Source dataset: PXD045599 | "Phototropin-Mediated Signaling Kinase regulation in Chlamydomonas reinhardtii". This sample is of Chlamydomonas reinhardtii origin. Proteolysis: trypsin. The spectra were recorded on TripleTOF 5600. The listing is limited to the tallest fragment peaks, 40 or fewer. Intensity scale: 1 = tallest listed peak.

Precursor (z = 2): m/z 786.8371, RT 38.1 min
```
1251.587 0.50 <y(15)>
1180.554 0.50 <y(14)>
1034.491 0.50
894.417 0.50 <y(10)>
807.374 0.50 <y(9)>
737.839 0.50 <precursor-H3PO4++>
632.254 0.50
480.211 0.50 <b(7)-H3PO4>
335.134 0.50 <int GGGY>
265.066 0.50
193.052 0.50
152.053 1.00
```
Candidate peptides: {"S[+79.9663]PGAGAGTSPGGGGYSGR": 0.90}
Mods: phosphorylation on S1; Calculated mass: 1571.6366 Da; Precursor mass error: +14.7 ppm; Explained intensity: 54%; Backbone bonds with an ion: 4 of 17; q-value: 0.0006; Protein match: Uncharacterized protein (CHLRE_24g755747v5, A0A2K3CN41); Protein positions: 230-247; Protein's organism: Chlamydomonas reinhardtii; Stretches of unproven order: S1-G3, G5-T8, P10-R18